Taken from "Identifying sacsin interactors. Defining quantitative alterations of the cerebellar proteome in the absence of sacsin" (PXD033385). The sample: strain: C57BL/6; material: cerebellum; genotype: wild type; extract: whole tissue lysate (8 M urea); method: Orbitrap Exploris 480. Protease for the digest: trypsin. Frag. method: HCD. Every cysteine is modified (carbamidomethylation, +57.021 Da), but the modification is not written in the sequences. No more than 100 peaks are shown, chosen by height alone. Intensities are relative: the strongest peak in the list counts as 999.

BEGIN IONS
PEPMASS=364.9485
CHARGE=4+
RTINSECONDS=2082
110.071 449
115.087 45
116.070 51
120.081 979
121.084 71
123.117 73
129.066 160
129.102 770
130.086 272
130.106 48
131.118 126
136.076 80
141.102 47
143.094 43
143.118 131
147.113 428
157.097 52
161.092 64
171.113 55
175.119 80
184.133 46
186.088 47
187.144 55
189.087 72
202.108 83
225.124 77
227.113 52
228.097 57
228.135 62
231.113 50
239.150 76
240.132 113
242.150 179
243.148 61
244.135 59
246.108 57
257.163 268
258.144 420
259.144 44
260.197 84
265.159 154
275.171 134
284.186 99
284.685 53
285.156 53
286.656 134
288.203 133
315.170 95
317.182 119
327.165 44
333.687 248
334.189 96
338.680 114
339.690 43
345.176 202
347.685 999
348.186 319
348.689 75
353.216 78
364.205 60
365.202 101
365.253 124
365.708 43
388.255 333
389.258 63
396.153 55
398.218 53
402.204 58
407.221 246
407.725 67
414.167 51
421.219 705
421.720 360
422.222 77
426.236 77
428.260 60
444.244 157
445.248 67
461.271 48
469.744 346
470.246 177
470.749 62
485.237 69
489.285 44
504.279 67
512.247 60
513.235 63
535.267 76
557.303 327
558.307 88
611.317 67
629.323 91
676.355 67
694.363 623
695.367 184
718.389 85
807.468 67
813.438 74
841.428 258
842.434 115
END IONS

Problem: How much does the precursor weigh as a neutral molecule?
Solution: Taking the proton mass 1.00728 off the m/z and then multiplying by 4 gives 1455.765 Da.

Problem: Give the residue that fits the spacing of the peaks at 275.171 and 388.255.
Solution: The interval measures 113.084 and matches leucine or isoleucine (L/I), residue mass 113.084.

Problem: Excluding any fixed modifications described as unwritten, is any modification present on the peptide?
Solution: Modifications to report: none.

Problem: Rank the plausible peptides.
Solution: SRALEHFPMLQK
Confidence: 0.99
Lower-ranked matches: n/a

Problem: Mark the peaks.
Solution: 110.071 Imm-H | 120.081 Imm-F | 121.084 Imm-F M+1 | 129.102 y1-H2O | 130.086 y1-NH3 | 130.106 y1-H2O M+1 | 147.113 y1 | 227.113 b2-NH3 | 242.150 internal LQ | 258.144 y2-NH3 | 275.171 y2 | 338.680 b6-H2O²⁺ | 347.685 b6²⁺ | 348.186 b6²⁺ M+1 | 348.689 b6²⁺ M+2 | 388.255 y3 | 389.258 y3 M+1 | 421.219 b7²⁺ | 421.720 b7²⁺ M+1 | 422.222 b7²⁺ M+2 | 428.260 b4 | 469.744 b8²⁺ | 470.246 internal PMLQ | 535.267 b9²⁺ | 557.303 b5 | 558.307 b5 M+1 | 676.355 b6-H2O | 694.363 b6 | 695.367 b6 M+1 | 813.438 a7 | 841.428 b7 | 842.434 b7 M+1

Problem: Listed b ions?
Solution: b4, b5, b6, b7, b8 and b9.